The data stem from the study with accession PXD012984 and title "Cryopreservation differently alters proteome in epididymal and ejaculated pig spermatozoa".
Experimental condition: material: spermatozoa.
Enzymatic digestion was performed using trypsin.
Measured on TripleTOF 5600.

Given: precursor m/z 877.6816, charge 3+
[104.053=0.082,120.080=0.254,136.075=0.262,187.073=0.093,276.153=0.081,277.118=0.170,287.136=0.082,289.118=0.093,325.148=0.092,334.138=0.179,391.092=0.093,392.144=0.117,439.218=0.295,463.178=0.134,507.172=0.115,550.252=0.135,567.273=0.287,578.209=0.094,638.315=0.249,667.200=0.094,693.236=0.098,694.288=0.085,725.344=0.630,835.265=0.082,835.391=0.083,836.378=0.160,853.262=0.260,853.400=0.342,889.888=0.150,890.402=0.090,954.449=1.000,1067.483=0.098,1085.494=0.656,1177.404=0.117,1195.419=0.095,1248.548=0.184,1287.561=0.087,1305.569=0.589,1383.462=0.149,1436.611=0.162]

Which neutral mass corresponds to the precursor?
2630.023 Da = 3 × (m/z − 1.00728).

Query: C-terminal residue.
K (lysine).

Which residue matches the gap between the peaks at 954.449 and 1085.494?
A gap of 131.045 fits methionine (M), residue mass 131.040.

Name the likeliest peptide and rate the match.
DAFEDDC[Carbamidomethyl]PGSTMGYMTQSAQYEK
How sure: firm, 99%
Competing matches: -

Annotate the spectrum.
276.153 (y2 +EK); 439.218 (y3 +Y); 567.273 (y4 +Q); 638.315 (y5 +A); 725.344 (y6 +S); 853.400 (y7 +Q); 954.449 (y8 +T); 1085.494 (y9 +M); 1248.548 (y10 +Y); 1305.569 (y11 +G); 1436.611 (y12 +M); 889.888 (y16++); 187.073 (b2 +DA); 334.138 (b3 +F); 463.178 (b4 +E); 578.209 (b5 +D); 693.236 (b6 +D); 853.262 (b7 +C[Carbamidomethyl]); 1195.419 (b11); 1383.462 (b13 +MG); 550.252 (y4-NH3); 835.391 (y7-H2O); 836.378 (y7-NH3); 1067.483 (y9-H2O); 1287.561 (y11-H2O); 835.265 (b7-H2O); 1177.404 (b11-H2O); 277.118 (internal FE); 287.136 (internal QSA); 391.092 (internal DDC[Carbamidomethyl]); 392.144 (internal FED); 507.172 (internal FEDD); 104.053 (immonium M); 120.080 (immonium F); 136.075 (immonium Y)

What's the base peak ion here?
That's y8 at m/z 954.449, in other words the last 8 residues (TQSAQYEK), charge 1+.